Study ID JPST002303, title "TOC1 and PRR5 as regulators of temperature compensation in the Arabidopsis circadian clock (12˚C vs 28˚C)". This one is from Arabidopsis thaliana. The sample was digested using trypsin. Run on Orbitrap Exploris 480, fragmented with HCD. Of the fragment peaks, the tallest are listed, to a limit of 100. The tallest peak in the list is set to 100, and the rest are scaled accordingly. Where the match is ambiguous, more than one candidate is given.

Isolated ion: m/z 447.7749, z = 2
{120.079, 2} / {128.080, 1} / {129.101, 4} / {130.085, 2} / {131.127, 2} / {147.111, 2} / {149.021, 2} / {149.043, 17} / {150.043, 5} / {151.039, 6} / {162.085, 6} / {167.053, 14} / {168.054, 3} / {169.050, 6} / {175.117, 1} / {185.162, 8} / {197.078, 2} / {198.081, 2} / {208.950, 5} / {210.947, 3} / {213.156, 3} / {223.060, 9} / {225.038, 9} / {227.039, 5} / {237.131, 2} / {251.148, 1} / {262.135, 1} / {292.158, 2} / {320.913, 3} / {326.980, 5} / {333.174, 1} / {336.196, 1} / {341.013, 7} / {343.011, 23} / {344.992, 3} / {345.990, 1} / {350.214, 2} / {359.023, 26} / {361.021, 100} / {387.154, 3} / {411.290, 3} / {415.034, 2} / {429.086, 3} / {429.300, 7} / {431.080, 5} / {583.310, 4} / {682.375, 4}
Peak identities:
y1: 147.111
y2: 262.135
y3: 333.174
y5: 583.310
y5²⁺: 292.158
y6: 682.375
b2: 213.156
y1-H2O: 129.101
y1-NH3: 130.085
a2: 185.162
Peptide: LVVHLADK [very likely]
Modifications: none | Theoretical neutral mass: 893.5335 Da | Mass error: +2.0 ppm | Matched intensity: 9% | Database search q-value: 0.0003 | Measured neutral mass: 893.535 Da | Order not fixed by the main ion series: L1-V2, H4-L5